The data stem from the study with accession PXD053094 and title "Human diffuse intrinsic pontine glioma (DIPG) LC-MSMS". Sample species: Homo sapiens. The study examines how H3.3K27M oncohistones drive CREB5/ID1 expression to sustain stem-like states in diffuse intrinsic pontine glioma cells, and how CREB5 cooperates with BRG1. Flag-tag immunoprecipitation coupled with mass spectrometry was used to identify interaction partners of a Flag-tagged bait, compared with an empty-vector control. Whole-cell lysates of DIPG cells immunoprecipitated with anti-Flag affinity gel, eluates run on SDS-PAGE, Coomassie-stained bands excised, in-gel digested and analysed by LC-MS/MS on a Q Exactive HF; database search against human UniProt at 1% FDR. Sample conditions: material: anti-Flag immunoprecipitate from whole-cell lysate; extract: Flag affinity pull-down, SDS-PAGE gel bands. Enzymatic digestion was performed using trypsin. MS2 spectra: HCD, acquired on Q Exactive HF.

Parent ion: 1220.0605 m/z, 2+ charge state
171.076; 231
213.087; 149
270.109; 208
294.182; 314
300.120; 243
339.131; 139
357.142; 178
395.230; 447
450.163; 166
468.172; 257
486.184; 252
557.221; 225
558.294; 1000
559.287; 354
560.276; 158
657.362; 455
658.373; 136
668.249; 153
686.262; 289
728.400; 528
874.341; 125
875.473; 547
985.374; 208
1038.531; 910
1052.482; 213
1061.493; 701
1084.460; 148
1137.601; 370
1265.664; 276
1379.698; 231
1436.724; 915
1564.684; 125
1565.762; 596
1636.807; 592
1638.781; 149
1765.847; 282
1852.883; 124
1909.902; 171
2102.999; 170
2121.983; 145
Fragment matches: {"171.076": "b_2-18", "213.087": "int PD", "270.109": "int PDG", "294.182": "y_2", "300.120": "b_3-18", "357.142": "int PDGS", "395.230": "y_3", "486.184": "int PDGSE", "557.221": "int PDGSEA", "558.294": "y_4", "657.362": "y_5", "728.400": "y_6", "874.341": "b_9", "875.473": "y_7", "985.374": "b_10-18", "1038.531": "y_8", "1052.482": "y_19-18^2", "1061.493": "y_19^2", "1137.601": "y_9", "1265.664": "y_10", "1379.698": "y_11", "1436.724": "y_12", "1565.762": "y_13", "1636.807": "y_14", "1765.847": "y_15", "1852.883": "y_16", "1909.902": "y_17", "2121.983": "y_19"}
Leading candidate: STEPDGSEAEGNQVYFAVYTFK
Confidence: almost certain
Modifications: none | Formula: C109H155N25O39 | Calculated monoisotopic mass: 2438.0914 Da | Precursor mass error: +6.2 ppm | Matched intensity: 83% | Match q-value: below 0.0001 | Protein: Dynamin-binding protein (DNMBP, Q6XZF7) | Location: 1504-1525 | Taxon: Homo sapiens | Precursor neutral mass: 2438.106 Da